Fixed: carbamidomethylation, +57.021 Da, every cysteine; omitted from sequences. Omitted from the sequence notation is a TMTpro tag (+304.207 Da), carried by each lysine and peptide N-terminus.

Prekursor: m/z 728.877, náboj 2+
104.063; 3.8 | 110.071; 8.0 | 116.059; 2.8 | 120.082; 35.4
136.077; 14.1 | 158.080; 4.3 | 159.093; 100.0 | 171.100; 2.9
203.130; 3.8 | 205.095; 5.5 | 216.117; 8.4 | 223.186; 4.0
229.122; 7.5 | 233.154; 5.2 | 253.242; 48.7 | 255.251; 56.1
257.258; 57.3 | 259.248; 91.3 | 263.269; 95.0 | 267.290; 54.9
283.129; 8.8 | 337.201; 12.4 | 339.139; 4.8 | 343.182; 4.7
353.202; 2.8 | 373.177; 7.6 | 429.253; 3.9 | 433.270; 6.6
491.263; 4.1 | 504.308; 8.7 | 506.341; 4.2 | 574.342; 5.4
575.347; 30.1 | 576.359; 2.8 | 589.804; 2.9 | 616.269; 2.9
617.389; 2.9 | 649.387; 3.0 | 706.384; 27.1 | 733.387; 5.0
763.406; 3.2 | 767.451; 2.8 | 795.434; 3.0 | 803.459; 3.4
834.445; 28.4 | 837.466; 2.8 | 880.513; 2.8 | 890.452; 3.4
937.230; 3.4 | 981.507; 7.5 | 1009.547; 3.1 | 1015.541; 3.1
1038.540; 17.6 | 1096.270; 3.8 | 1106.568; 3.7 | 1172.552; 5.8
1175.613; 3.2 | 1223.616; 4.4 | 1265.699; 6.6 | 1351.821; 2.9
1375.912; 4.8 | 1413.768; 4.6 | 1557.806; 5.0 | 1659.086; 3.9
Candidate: QAAMQFGWTL, 0.99
Mods: only the fixed ones; Molecular formula: C61[13C]7H102N14[15N]2O17S; Monoisotopic mass: 1455.7505 Da; Explained intensity: 30%; Bonds covered: 8 of 9; Observed mass: 1455.739 Da
Annotation: 120.082 = imm F | 159.093 = imm W | 233.154 = y(2) | 433.270 = b(1) | 504.308 = b(2) | 575.347 = b(3) | 706.384 = b(4) | 834.445 = b(5) | 981.507 = b(6) | 1038.540 = b(7)

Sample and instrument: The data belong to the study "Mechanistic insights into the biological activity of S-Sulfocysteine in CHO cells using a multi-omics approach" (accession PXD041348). This sample is of Cricetulus griseus origin. Cell pellets lysed in RIPA, reduced/alkylated, on-bead trypsin digestion (KingFisher), TMTpro 16plex labeling, mixed, high-pH reversed-phase fractionation; nanoLC on Aurora C18 column with timsTOF Pro in DDA-PASEF positive mode. The sample: run type: fraction series; strain: CHO-K1 GS; material: cells; extract: tryptic peptides, high pH reversed-phase fraction; fraction: fraction 4. Digestion enzyme: trypsin. Analysis was carried out on timsTOF Pro.